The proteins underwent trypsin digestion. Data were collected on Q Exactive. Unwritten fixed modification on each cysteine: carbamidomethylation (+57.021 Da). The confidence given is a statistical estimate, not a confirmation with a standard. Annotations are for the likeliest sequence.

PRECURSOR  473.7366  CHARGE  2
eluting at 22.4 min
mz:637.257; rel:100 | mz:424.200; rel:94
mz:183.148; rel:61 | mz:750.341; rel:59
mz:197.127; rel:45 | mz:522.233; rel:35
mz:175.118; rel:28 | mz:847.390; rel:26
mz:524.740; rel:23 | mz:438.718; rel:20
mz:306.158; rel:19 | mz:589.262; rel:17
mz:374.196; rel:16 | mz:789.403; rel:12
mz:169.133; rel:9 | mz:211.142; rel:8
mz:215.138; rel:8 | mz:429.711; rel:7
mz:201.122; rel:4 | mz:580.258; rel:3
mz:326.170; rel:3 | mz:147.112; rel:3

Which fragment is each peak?
175.118 is y1 +R; 306.158 is y2 +M; 522.233 is y4 +SE; 637.257 is y5 +D; 750.341 is y6 +I; 847.390 is y7 +P; 424.200 is y7 2+; 197.127 is b2 +VP; 169.133 is a2; 183.148 is internal PI-CO; 211.142 is internal PI; 326.170 is internal PID

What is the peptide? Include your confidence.
VPIDSEMR (99%)

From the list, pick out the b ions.
b2.

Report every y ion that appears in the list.
y1, y2, y4, y5, y6 and y7.

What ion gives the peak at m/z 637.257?
The ion y5 accounts for m/z 637.257: the last 5 residues (DSEMR), charge 1+.